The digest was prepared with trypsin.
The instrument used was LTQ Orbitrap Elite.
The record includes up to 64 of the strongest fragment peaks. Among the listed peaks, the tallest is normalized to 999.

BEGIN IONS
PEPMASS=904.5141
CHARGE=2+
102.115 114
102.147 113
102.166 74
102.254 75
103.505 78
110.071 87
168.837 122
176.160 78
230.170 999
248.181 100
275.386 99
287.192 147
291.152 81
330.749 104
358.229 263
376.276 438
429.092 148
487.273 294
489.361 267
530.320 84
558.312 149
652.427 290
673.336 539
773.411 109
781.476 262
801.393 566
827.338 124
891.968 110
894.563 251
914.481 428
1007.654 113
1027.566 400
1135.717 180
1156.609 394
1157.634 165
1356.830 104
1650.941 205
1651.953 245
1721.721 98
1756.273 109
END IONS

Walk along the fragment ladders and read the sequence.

A neutral mass of 1807.014 Da follows from the precursor at m/z 904.5141 with charge 2+.

Start at 19.018 (water plus a proton) and follow the y series from the C-terminus:
y1 376.276: +357.258 = K(+229.16)
y2 489.361: +113.085 = L/I
y3 652.427: +163.066 = Y
y4 781.476: +129.049 = E
y5 894.563: +113.087 = L/I
The whole peptide (MH+) lies 913.46 above the last y ion, matching a gap that this step does not resolve

Start at 1.007 (a proton) and follow the b series from the N-terminus:
b1 287.192: +286.185 = G with the terminal +229.16
b2 358.229: +71.037 = A
b3 487.273: +129.044 = E
b4 558.312: +71.039 = A
b5 673.336: +115.024 = D
b6 801.393: +128.057 = Q
b7 914.481: +113.088 = L/I
b8 1027.566: +113.085 = L/I
b9 1156.609: +129.043 = E
Whole peptide (MH+, less water) minus the last b ion: 633.40 = a gap that this step does not resolve

The assignment is (+229.16)-GAEADQIIEYLK(+229.16), and calculation gives its mass as 1807.013 Da. The masses do not tell L from I, so that choice is not read from the ladders.

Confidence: 0.99
Assignments: 230.170 -> tag ion, 801.393 -> b6, 673.336 -> b5, 376.276 -> y1, 914.481 -> b7, 1027.566 -> b8, 1156.609 -> b9, 487.273 -> b3, 652.427 -> y3, 489.361 -> y2, 358.229 -> b2, 781.476 -> y4, 894.563 -> y5, 558.312 -> b4, 287.192 -> b1